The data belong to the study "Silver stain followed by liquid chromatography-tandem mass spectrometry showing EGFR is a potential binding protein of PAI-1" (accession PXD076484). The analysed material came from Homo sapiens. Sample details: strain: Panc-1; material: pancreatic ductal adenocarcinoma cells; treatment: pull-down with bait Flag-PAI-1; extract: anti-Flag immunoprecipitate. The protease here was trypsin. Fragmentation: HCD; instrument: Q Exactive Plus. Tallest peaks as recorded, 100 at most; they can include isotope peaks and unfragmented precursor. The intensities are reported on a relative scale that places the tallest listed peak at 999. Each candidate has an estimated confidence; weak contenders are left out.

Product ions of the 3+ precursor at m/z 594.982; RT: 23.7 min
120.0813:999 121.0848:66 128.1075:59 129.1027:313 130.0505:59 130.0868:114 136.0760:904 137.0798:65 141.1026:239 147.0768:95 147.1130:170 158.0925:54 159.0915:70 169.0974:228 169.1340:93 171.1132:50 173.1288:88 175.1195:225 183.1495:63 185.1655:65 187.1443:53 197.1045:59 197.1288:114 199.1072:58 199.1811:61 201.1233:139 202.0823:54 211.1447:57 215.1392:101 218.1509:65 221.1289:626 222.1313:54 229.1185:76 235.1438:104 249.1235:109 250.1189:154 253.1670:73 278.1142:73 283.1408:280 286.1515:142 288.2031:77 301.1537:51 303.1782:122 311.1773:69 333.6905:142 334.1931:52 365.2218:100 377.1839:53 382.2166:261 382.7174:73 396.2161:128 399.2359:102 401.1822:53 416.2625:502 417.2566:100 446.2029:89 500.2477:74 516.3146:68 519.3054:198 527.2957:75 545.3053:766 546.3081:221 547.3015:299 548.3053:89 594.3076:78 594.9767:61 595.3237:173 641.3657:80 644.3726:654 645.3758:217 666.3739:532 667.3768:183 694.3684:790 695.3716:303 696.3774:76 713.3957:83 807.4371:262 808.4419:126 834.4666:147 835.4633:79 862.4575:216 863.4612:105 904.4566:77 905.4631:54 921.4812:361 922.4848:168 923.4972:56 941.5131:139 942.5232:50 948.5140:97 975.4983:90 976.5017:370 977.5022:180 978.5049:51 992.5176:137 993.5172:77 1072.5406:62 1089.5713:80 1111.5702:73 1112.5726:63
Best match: GRYGLFPANYVELRQ (99%)
Mods: none
Chemical formula: C82H123N23O22
Intensity explained: 70%
Protein: Src substrate cortactin (CTTN, Q14247)
Protein positions: 536-550
Protein's organism: Homo sapiens
Neutral mass: 1781.924 Da
Fragment annotation:
147.0768: y1
303.1782: y2
416.2625: y3
545.3053: y4
644.3726: y5
807.4371: y6
921.4812: y7
992.5176: y8
1089.5713: y9
547.3015: b5
694.3684: b6
396.2161: b7^2
862.4575: b8
976.5017: b9
130.0505: y1-NH3
286.1515: y2-NH3
399.2359: y3-NH3
527.2957: y4-H2O
904.4566: y7-NH3
975.4983: y8-NH3
1072.5406: y9-NH3
197.1045: b2-NH3
519.3054: a5
666.3739: a6
834.4666: a8
141.1026: internal PA-CO
169.0974: internal PA
171.1132: internal GL
201.1233: internal VE-CO
229.1185: internal VE
250.1189: internal NY-CO
278.1142: internal NY
283.1408: internal PAN
377.1839: internal NYV
446.2029: internal PANY
120.0813: immonium F
136.0760: immonium Y
121.0848: immonium F iso1
137.0798: immonium Y iso1
546.3081: y4 iso1
548.3053: b5 iso1
645.3758: y5 iso1
667.3768: a6 iso1
695.3716: b6 iso1
696.3774: b6 iso2
808.4419: y6 iso1
835.4633: a8 iso1
863.4612: b8 iso1
905.4631: y7-NH3 iso1
922.4848: y7 iso1
977.5022: b9 iso1
978.5049: b9 iso2
993.5172: y8 iso1